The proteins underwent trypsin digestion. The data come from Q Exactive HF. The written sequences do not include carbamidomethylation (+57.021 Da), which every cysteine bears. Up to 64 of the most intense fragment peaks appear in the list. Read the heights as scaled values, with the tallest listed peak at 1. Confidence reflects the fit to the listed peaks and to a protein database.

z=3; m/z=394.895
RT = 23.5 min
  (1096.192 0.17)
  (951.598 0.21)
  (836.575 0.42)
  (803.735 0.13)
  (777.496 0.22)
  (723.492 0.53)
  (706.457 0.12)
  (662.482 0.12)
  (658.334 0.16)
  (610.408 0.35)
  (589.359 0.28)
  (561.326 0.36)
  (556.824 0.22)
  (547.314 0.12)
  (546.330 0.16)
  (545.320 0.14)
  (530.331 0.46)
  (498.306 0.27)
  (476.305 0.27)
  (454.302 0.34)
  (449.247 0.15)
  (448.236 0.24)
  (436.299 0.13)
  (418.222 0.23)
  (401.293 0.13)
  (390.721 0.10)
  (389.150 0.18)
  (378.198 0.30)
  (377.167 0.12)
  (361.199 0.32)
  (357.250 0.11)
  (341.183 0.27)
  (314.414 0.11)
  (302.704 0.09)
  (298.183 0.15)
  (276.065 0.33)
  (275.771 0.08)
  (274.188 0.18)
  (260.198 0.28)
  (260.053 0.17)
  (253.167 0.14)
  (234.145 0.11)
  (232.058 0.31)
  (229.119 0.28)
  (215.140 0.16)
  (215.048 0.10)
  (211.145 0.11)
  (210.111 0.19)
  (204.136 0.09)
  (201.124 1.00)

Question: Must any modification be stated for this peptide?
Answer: Negative.

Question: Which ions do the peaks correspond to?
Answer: 260.198 = y2+ +IK | 357.250 = y3+ +P | 454.302 = y4+ +P | 610.408 = y5+ +R | 723.492 = y6+ +L | 836.575 = y7+ +L | 951.598 = y8+ +D | 476.305 = y8++ | 706.457 = y6-NH3+ | 547.314 = y9-H2O++ | 389.150 = internal CDL | 498.306 = internal DLLR

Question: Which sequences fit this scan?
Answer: ACDLLRPPIK 99%

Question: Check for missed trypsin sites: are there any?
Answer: Zero.

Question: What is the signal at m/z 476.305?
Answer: It is y8++ at m/z 476.305: the last 8 residues (DLLRPPIK), charge 2+.